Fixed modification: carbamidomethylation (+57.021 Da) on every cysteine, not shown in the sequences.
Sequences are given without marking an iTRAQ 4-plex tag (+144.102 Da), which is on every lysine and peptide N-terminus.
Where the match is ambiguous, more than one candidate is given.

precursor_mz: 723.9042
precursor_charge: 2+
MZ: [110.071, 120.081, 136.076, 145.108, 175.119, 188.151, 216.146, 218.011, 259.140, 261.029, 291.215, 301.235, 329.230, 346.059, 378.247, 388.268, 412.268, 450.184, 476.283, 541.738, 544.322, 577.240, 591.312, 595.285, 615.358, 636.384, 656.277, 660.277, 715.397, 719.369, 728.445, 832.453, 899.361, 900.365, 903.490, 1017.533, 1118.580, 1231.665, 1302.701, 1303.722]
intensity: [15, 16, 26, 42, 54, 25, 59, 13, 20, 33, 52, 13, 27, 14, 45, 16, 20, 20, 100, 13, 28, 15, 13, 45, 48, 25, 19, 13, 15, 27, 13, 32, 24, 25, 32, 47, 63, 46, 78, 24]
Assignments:
ion	m/z
y1 +R	175.119
y4 +SLT	476.283
y5 +D	591.312
y6 +Q	719.369
y7 +I	832.453
y8 +A	903.490
y9 +N	1017.533
y10 +T	1118.580
y11 +L	1231.665
b1 +A	216.146
b2 +L	329.230
b4 +TN	544.322
b5 +A	615.358
b6 +I	728.445
y2-NH3	259.140
b3-H2O	412.268
a1	188.151
a2	301.235
p-NH3++	715.397
cleaved tag	145.108
Candidate peptides:
1. ALTNAIQDSLTR	99%
Modifications: only the fixed ones
Formula: C58[13C]3H107N18[15N]O21
Monoisotopic mass: 1445.7960 Da
Error: -1.5 ppm
Explained intensity: 58%
Bond coverage: 9 of 11
Taxon: Mus musculus
Cleavage: one end was not made by the enzyme

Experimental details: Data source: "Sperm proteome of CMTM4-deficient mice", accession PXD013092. Taxonomy: Mus musculus. Recorded for this sample: material: sperm; itraq mix: Cmtm4 knockout and wild type. enzyme=trypsin. Which instrument? Q Exactive.